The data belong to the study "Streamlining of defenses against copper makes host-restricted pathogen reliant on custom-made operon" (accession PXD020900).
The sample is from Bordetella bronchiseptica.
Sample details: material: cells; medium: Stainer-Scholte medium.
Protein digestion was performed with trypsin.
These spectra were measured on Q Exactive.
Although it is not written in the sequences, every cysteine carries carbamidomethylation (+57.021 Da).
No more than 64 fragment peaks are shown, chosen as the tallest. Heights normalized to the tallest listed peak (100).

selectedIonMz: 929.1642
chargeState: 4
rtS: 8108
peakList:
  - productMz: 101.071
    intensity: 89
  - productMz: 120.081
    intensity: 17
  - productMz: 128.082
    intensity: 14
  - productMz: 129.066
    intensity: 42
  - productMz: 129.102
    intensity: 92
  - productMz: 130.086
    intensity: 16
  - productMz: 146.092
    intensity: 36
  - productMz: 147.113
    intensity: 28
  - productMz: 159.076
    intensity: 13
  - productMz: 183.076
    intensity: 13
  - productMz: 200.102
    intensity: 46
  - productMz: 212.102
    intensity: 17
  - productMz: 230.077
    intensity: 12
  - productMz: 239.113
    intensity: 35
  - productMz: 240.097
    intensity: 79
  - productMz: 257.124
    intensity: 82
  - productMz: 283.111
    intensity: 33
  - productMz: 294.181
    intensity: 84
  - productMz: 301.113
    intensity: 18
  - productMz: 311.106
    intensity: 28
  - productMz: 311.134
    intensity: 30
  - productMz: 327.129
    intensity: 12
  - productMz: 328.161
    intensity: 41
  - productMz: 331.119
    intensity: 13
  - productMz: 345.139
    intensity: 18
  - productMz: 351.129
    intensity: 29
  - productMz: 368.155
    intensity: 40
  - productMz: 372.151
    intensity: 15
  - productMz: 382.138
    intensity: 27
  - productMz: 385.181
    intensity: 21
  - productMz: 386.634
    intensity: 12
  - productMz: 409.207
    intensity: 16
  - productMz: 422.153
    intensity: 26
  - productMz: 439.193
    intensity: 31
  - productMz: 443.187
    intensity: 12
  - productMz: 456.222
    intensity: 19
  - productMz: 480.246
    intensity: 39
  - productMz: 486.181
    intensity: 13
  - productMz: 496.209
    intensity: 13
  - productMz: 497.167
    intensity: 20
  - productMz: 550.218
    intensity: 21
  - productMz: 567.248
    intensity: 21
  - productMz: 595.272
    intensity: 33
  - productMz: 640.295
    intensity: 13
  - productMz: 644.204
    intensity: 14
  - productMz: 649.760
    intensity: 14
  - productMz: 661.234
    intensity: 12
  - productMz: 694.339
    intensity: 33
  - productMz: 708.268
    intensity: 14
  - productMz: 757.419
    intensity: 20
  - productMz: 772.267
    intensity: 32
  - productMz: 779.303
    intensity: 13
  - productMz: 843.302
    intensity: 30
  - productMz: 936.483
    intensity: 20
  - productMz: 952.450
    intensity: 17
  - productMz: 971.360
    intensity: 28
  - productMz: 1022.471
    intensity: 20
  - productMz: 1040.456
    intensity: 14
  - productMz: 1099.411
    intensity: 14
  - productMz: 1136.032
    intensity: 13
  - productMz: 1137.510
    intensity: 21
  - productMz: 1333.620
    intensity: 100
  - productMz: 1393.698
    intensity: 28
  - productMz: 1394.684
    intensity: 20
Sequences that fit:
#1 M(ox)YADM(ox)QAQQQAQQQQAADNAKPVDDNVVDADFK - 99%
PTMs: oxidation on M1 and oxidation on M5
Molecular formula: C153H237N45O59S2
Calculated mass: 3712.6370 Da
Error: -2.5 ppm
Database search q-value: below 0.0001
From protein: Chaperone protein DnaK (dnaK, Q7WGI4)
Residues: 603-635
Ions assigned: 101.071 (immonium Q) | 120.081 (immonium F) | 129.102 (y1-H2O) | 130.086 (y1-NH3) | 147.113 (y1) | 283.111 (a2) | 294.181 (y2) | 301.113 (ADN internal) | 311.106 (b2) | 328.161 (QAQ internal) | 372.151 (AADN internal) | 382.138 (b3) | 385.181 (QQQ internal) | 409.207 (y3) | 456.222 (QAQQ internal) | 480.246 (y4) | 497.167 (b4) | 595.272 (y5) | 640.295 (PVDDNV internal) | 644.204 (b5) | 694.339 (y6) | 708.268 (b6-CH4SO) | 772.267 (b6) | 779.303 (b7-CH4SO) | 843.302 (b7) | 952.450 (y18^2) | 971.360 (b8) | 1022.471 (y9) | 1099.411 (b9) | 1136.032 (y21-NH3^2) | 1137.510 (y10) | 1333.620 (y12)